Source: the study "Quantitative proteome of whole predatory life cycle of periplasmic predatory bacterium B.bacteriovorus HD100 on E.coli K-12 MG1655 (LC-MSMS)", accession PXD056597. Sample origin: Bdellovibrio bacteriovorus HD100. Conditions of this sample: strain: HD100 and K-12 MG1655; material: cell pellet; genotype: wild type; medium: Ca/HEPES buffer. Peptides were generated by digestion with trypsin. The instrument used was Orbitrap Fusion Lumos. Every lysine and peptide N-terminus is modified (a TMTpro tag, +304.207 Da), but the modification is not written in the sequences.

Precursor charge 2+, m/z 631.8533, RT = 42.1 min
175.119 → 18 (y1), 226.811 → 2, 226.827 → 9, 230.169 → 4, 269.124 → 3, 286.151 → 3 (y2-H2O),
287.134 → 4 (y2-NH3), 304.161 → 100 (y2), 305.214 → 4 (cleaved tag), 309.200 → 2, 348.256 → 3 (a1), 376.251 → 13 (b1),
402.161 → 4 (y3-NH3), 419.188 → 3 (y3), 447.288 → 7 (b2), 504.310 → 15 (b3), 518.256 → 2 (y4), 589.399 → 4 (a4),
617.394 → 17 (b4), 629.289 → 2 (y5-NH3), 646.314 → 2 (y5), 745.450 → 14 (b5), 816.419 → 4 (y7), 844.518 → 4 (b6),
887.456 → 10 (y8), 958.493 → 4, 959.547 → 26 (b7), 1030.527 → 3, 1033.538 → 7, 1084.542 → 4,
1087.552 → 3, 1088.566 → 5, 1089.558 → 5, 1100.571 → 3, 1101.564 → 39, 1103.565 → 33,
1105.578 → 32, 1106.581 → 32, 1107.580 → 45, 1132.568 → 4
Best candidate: AAGIQVDER 0.99
Molecular formula: C47[13C]7H92N14[15N]2O18
Calculated mass: 1261.6951 Da
Mass error: -2.4 ppm
Bond coverage: 8 of 8
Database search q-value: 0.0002
Taxon: Bdellovibrio bacteriovorus
Observed mass: 1261.692 Da
Order not fixed by the main ion series: none